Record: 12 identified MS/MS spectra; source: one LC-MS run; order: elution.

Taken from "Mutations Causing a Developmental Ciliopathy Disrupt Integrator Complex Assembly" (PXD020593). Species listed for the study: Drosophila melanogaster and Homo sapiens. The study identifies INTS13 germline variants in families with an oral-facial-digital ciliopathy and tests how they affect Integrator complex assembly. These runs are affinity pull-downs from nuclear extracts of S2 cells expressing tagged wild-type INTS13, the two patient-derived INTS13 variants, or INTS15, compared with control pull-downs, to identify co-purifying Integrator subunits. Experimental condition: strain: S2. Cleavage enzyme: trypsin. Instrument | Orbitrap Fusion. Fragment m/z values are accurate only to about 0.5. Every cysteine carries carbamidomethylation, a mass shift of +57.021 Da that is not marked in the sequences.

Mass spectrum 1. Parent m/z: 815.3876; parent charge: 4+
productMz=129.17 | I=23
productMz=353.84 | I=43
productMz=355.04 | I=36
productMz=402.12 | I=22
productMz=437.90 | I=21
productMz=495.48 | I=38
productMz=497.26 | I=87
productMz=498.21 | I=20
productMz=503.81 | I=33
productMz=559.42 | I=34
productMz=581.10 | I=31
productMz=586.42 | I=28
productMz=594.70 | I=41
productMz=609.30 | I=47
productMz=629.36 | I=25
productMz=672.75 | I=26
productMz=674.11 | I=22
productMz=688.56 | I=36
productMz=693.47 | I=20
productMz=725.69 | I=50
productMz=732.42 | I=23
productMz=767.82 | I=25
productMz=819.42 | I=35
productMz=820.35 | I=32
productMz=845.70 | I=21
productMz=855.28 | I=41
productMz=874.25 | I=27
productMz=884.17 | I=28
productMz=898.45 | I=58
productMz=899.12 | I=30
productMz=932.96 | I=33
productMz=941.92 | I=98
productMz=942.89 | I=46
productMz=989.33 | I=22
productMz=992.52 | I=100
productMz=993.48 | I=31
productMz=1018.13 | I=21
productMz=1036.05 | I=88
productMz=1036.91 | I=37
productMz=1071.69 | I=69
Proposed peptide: SPQKPAPPADQASTSSASTSGSGSGSSSMQPPKR
Chance of being right: 90%
Runners-up: none
Formula: C131H216N42O53S
Ions assigned:
| m/z | ion |
|---|---|
| 497.26 | y4 |
| 819.42 | y17^2+ |
| 898.45 | y19^2+ |
| 941.92 | y20^2+ |
| 992.52 | y21^2+ |
| 1036.05 | y22^2+ |
| 1071.69 | y23^2+ |
| 884.17 | y28^3+ |
| 609.30 | b6 |
| 353.84 | b7^2+ |
| 402.12 | b8^2+ |
| 874.25 | b9 |
| 437.90 | b9^2+ |
| 989.33 | b10 |
| 495.48 | b10^2+ |
| 559.42 | b11^2+ |
| 732.42 | b15^2+ |
| 629.36 | b13-18^2+ |
| 855.28 | y18^2+ or b18^2+ |
| 498.21 | y4 iso1 |

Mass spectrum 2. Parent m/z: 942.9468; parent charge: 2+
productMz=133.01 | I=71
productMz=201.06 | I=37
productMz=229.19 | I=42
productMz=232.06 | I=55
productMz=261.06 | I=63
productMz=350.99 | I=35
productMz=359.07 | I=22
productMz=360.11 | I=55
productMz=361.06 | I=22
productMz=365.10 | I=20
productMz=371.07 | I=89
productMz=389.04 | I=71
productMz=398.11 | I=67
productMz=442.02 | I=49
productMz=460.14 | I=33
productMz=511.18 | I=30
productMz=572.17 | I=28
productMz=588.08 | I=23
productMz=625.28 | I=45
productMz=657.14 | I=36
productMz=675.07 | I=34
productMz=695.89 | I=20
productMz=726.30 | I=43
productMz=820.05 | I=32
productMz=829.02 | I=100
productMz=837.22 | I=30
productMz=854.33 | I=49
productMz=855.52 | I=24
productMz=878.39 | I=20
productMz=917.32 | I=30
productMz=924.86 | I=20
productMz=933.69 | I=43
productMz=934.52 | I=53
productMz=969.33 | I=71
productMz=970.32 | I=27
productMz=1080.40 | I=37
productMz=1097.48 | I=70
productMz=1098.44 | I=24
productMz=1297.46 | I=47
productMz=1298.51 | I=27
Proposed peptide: EVCAQSLQDQTNLHNK
Chance of being right: 99%
Runners-up: none
Formula: C76H125N25O29S
Ions assigned:
| m/z | ion |
|---|---|
| 261.06 | y2 |
| 398.11 | y3 |
| 511.18 | y4 |
| 625.28 | y5 |
| 726.30 | y6 |
| 854.33 | y7 |
| 969.33 | y8 |
| 1097.48 | y9 |
| 1297.46 | y11 |
| 829.02 | y14^2+ |
| 878.39 | y15^2+ |
| 389.04 | b3 |
| 460.14 | b4 |
| 588.08 | b5 |
| 675.07 | b6 |
| 371.07 | b3-18 |
| 442.02 | b4-18 |
| 657.14 | b6-18 |
| 201.06 | a2 |
| 933.69 | parent-18^2+ |
| 855.52 | y7 iso1 |
| 970.32 | y8 iso1 |
| 1098.44 | y9 iso1 |
| 1298.51 | y11 iso1 |

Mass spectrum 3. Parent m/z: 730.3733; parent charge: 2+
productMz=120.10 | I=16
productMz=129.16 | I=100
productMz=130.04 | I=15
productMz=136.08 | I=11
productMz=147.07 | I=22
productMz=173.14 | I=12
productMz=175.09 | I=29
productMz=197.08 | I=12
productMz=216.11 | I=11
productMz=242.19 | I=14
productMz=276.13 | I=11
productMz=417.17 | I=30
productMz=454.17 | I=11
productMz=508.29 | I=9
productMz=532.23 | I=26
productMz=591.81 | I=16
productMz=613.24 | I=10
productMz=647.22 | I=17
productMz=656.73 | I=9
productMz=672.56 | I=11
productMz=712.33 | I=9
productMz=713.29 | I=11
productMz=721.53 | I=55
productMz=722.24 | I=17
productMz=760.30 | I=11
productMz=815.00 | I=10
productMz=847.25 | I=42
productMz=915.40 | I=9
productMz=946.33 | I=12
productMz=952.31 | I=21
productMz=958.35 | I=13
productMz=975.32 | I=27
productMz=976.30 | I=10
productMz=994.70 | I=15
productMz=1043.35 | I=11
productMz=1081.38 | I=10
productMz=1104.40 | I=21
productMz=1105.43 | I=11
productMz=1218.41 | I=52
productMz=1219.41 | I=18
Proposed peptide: KINEQSLDDLER
Chance of being right: 99%
Runners-up: none
Formula: C60H102N18O24
Ions assigned:
| m/z | ion |
|---|---|
| 175.09 | y1 |
| 417.17 | y3 |
| 532.23 | y4 |
| 647.22 | y5 |
| 760.30 | y6 |
| 847.25 | y7 |
| 975.32 | y8 |
| 1104.40 | y9 |
| 1218.41 | y10 |
| 242.19 | b2 |
| 613.24 | b5 |
| 1043.35 | b9 |
| 958.35 | y8-17 |
| 721.53 | parent-18^2+ |
| 976.30 | y8 iso1 |
| 1105.43 | y9 iso1 |
| 1219.41 | y10 iso1 |

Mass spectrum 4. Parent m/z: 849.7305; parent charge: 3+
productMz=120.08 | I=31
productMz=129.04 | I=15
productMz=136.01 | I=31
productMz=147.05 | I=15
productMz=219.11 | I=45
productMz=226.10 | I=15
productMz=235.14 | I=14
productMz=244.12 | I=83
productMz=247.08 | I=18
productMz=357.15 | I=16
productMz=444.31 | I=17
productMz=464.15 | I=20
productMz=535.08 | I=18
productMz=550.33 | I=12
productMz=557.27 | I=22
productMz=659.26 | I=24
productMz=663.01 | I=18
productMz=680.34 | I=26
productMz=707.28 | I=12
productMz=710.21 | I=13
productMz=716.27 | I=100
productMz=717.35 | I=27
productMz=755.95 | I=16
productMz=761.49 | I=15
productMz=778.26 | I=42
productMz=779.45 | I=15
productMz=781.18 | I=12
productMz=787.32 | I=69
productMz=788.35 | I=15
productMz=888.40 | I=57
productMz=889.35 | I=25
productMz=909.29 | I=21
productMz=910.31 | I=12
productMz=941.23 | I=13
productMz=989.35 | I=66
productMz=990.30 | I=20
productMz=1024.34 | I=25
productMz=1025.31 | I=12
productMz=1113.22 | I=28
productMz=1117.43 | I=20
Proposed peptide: FVPHNDAQDYGDAQTTAGGSASLPK
Chance of being right: 99%
Runners-up: none
Formula: C109H163N31O40
Ions assigned:
| m/z | ion |
|---|---|
| 147.05 | y1 |
| 244.12 | y2 |
| 357.15 | y3 |
| 444.31 | y4 |
| 659.26 | y7 |
| 716.27 | y8 |
| 787.32 | y9 |
| 888.40 | y10 |
| 989.35 | y11 |
| 1117.43 | y12 |
| 247.08 | b2 |
| 710.21 | b6 |
| 781.18 | b7 |
| 909.29 | b8 |
| 1024.34 | b9 |
| 680.34 | b12^2+ |
| 129.04 | y1-18 |
| 226.10 | y2-18 |
| 550.33 | y12-18^2+ |
| 219.11 | a2 |
| 707.28 | b13-17^2+ or b13-18^2+ |
| 120.08 | imm F |
| 136.01 | imm Y |
| 717.35 | y8 iso1 |
| 788.35 | y9 iso1 |
| 889.35 | y10 iso1 |
| 910.31 | b8 iso1 |
| 990.30 | y11 iso1 |
| 1025.31 | b9 iso1 |

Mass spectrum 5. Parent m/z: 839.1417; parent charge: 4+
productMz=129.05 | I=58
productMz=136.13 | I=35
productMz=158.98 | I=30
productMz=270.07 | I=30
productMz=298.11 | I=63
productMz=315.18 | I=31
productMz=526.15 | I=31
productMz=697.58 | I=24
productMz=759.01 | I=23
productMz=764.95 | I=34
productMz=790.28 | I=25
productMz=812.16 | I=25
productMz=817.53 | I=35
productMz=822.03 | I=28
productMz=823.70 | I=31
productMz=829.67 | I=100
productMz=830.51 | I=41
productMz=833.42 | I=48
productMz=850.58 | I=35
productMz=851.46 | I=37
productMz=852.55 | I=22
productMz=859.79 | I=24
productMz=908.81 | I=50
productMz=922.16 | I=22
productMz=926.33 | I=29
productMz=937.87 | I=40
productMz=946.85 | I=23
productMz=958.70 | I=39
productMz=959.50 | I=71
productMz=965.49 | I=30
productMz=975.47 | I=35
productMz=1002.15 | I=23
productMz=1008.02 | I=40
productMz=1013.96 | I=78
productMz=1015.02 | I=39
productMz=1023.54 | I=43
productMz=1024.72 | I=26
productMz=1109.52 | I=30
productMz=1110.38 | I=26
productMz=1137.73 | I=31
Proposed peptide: WKPLLDNPDGGDETDSGTQSKDNEVEHLEK
Chance of being right: 90%
Runners-up: none
Formula: C141H217N39O56
Ions assigned:
| m/z | ion |
|---|---|
| 526.15 | y4 |
| 908.81 | y16^2+ |
| 958.70 | y17^2+ |
| 1023.54 | y18^2+ |
| 1109.52 | y20^2+ |
| 759.01 | y21^3+ |
| 315.18 | b2 |
| 129.05 | y1-18 |
| 1013.96 | b19^2+ or y28^3+ |
| 158.98 | imm W |

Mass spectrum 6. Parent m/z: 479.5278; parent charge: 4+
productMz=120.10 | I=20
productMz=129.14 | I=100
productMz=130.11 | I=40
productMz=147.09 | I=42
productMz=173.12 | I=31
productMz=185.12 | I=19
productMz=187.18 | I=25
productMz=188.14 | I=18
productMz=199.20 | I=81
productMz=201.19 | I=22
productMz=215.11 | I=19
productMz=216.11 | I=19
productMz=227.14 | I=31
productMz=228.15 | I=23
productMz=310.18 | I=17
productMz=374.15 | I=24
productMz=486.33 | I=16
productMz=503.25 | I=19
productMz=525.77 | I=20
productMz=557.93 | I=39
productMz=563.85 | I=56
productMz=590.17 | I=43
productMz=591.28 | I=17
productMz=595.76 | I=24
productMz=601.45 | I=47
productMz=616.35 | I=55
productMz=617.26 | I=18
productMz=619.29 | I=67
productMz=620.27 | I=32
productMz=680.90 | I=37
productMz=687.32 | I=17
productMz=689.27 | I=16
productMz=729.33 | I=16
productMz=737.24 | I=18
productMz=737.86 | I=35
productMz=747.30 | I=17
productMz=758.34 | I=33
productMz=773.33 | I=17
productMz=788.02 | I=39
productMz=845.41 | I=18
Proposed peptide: LLNTLEKDQLKPEFVK
Chance of being right: 99%
Runners-up: none
Formula: C88H147N21O26
Ions assigned:
| m/z | ion |
|---|---|
| 147.09 | y1 |
| 619.29 | y5 |
| 310.18 | y5^2+ |
| 747.30 | y6 |
| 374.15 | y6^2+ |
| 616.35 | y10^2+ |
| 680.90 | y11^2+ |
| 737.86 | y12^2+ |
| 788.02 | y13^2+ |
| 525.77 | y13^3+ |
| 845.41 | y14^2+ |
| 563.85 | y14^3+ |
| 601.45 | y15^3+ |
| 227.14 | b2 |
| 129.14 | y1-18 |
| 199.20 | a2 |
| 120.10 | imm F |
| 620.27 | y5 iso1 |

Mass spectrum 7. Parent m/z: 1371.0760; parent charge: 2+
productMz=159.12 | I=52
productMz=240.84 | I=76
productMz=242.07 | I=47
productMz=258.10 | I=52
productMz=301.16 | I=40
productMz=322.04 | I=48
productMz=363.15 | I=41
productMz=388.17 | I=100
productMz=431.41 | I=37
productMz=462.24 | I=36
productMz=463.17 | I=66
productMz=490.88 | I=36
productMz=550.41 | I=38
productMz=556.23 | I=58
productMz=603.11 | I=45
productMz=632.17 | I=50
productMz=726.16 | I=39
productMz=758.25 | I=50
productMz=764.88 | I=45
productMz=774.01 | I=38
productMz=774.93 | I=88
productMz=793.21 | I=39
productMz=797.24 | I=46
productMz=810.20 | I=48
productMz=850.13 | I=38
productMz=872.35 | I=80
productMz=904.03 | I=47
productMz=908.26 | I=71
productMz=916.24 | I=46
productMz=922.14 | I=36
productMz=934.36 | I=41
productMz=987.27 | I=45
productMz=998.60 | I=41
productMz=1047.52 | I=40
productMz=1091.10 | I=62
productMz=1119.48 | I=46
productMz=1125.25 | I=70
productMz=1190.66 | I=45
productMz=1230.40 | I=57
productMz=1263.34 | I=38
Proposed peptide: GYTSADNTWEPEENCDCPNLIQK
Chance of being right: 90%
Runners-up: none
Formula: C114H169N31O44S2
Ions assigned:
| m/z | ion |
|---|---|
| 388.17 | y3 |
| 872.35 | y7 |
| 987.27 | y8 |
| 322.04 | b3 |
| 810.20 | b8 |
| 1125.25 | b10 |
| 793.21 | b8-17 |
| 159.12 | imm W |

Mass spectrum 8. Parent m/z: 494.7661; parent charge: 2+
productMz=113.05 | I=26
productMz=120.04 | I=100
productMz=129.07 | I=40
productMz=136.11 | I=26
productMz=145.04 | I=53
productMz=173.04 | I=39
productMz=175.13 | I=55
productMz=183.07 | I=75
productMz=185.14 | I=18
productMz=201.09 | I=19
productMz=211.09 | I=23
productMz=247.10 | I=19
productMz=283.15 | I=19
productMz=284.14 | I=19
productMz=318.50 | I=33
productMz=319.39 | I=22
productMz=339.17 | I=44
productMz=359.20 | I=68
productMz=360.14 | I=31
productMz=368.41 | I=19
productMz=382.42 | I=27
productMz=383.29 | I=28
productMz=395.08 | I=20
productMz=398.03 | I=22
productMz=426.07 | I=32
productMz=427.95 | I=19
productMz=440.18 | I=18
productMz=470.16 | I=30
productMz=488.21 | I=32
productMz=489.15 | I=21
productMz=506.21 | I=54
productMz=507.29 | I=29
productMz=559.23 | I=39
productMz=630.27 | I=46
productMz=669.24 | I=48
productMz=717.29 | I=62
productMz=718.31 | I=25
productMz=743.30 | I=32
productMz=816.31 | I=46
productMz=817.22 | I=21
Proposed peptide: TAFYFALR
Chance of being right: 99%
Runners-up: none
Formula: C49H69N11O11
Ions assigned:
| m/z | ion |
|---|---|
| 175.13 | y1 |
| 359.20 | y3 |
| 506.21 | y4 |
| 669.24 | y5 |
| 816.31 | y6 |
| 173.04 | b2 |
| 630.27 | b5 |
| 145.04 | a2 |
| 120.04 | imm F |
| 136.11 | imm Y |
| 817.22 | y6 iso1 |

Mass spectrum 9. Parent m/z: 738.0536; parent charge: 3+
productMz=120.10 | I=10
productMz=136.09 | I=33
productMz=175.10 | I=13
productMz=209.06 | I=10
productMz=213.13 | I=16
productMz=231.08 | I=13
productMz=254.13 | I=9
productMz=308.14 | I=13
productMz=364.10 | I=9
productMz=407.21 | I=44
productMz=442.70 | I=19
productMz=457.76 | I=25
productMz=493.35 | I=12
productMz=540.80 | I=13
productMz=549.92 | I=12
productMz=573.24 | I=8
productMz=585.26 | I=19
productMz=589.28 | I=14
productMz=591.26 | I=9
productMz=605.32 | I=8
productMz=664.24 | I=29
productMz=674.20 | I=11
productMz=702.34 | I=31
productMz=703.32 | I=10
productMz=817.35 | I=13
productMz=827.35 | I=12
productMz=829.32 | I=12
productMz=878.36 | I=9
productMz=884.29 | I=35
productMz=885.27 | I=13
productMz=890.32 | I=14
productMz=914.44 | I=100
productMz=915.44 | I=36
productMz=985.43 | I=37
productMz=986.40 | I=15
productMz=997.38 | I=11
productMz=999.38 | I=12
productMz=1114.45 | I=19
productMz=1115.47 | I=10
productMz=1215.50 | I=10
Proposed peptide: HAVVPCYGLTEAPDISTIIR
Chance of being right: 99%
Runners-up: none
Formula: C98H158N26O30S
Ions assigned:
| m/z | ion |
|---|---|
| 175.10 | y1 |
| 589.28 | y5 |
| 702.34 | y6 |
| 817.35 | y7 |
| 914.44 | y8 |
| 457.76 | y8^2+ |
| 985.43 | y9 |
| 493.35 | y9^2+ |
| 1114.45 | y10 |
| 1215.50 | y11 |
| 209.06 | b2 |
| 308.14 | b3 |
| 407.21 | b4 |
| 664.24 | b6 |
| 827.35 | b7 |
| 884.29 | b8 |
| 442.70 | b8^2+ |
| 997.38 | b9 |
| 549.92 | b10^2+ |
| 540.80 | b10-18^2+ |
| 605.32 | b11-18^2+ |
| 136.09 | imm Y |
| 703.32 | y6 iso1 |
| 885.27 | b8 iso1 |
| 915.44 | y8 iso1 |
| 986.40 | y9 iso1 |
| 1115.47 | y10 iso1 |

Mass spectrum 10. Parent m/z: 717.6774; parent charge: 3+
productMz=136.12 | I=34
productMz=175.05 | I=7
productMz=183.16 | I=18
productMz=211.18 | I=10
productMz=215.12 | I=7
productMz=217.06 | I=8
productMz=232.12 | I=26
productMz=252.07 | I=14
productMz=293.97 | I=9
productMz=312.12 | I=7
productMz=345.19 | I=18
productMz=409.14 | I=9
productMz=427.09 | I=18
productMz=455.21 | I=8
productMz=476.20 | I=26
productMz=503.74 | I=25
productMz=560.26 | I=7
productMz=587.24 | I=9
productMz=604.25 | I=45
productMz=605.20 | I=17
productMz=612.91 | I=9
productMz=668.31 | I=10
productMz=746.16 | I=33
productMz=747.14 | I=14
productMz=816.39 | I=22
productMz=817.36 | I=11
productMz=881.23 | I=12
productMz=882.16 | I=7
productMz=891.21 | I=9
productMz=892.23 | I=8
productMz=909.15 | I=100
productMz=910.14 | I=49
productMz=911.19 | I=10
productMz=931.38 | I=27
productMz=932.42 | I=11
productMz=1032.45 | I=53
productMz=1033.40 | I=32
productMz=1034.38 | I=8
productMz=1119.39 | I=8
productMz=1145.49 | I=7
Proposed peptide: NHSYEDYPITDVLQMIGR
Chance of being right: 99%
Runners-up: none
Formula: C94H143N25O31S
Ions assigned:
| m/z | ion |
|---|---|
| 175.05 | y1 |
| 232.12 | y2 |
| 345.19 | y3 |
| 476.20 | y4 |
| 604.25 | y5 |
| 816.39 | y7 |
| 409.14 | y7^2+ |
| 931.38 | y8 |
| 1032.45 | y9 |
| 1145.49 | y10 |
| 252.07 | b2 |
| 746.16 | b6 |
| 909.15 | b7 |
| 455.21 | b7^2+ |
| 503.74 | b8^2+ |
| 1119.39 | b9 |
| 560.26 | b9^2+ |
| 668.31 | b11^2+ |
| 215.12 | y2-17 |
| 587.24 | y5-17 |
| 612.91 | y11-18^2+ |
| 891.21 | b7-18 |
| 881.23 | a7 |
| 136.12 | imm Y |
| 605.20 | y5 iso1 |
| 747.14 | b6 iso1 |
| 817.36 | y7 iso1 |
| 910.14 | b7 iso1 |
| 932.42 | y8 iso1 |
| 1033.40 | y9 iso1 |

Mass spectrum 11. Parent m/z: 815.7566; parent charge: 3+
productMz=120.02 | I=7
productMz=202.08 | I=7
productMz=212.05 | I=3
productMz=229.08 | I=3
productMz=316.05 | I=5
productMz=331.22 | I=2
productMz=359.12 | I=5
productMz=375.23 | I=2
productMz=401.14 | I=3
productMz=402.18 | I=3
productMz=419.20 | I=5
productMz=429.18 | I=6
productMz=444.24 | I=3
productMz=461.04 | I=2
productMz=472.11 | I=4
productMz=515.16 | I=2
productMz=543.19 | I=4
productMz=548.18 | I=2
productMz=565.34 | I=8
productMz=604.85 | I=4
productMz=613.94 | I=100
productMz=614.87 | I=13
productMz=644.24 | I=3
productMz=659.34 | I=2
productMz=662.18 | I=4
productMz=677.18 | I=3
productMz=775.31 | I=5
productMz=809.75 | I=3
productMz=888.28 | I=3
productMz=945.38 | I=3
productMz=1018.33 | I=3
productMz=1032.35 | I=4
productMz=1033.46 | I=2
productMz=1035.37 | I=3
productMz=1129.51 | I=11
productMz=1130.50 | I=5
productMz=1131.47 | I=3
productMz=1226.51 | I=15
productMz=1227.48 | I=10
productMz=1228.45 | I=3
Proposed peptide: SNNIFTPNFLAPPSGIINEPFR
Chance of being right: 99%
Runners-up: none
Formula: C113H169N29O32
Ions assigned:
| m/z | ion |
|---|---|
| 419.20 | y3 |
| 548.18 | y4 |
| 662.18 | y5 |
| 775.31 | y6 |
| 945.38 | y8 |
| 1032.35 | y9 |
| 1129.51 | y10 |
| 565.34 | y10^2+ |
| 1226.51 | y11 |
| 613.94 | y11^2+ |
| 202.08 | b2 |
| 316.05 | b3 |
| 429.18 | b4 |
| 677.18 | b6 |
| 1035.37 | b9 |
| 644.24 | y5-18 |
| 604.85 | y11-18^2+ |
| 1018.33 | b9-17 |
| 809.75 | parent-18^3+ |
| 120.02 | imm F |
| 1033.46 | y9 iso1 |
| 1227.48 | y11 iso1 |

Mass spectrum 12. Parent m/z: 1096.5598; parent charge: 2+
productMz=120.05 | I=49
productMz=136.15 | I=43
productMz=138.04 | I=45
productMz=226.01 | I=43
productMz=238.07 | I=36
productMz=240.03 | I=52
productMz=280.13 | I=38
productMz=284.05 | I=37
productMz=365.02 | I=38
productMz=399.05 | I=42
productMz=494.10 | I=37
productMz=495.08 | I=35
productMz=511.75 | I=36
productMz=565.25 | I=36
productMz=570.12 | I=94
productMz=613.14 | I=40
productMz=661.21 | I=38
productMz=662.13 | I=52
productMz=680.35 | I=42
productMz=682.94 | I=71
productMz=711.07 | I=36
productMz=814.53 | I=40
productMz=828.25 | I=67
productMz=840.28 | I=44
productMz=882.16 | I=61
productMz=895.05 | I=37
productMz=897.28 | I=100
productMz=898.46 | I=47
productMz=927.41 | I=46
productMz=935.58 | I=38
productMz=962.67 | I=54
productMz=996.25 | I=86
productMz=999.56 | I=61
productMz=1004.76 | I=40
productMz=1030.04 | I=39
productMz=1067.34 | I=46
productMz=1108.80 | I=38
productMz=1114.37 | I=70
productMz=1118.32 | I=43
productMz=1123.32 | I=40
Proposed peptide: ADVVNAITEVLAVGCSVTMSR
Chance of being right: 90%
Runners-up: none
Formula: C91H158N26O32S2
Ions assigned:
| m/z | ion |
|---|---|
| 494.10 | y4 |
| 680.35 | y6 |
| 840.28 | y7 |
| 897.28 | y8 |
| 996.25 | y9 |
| 1067.34 | y10 |
| 570.12 | b6 |
| 898.46 | y8 iso1 |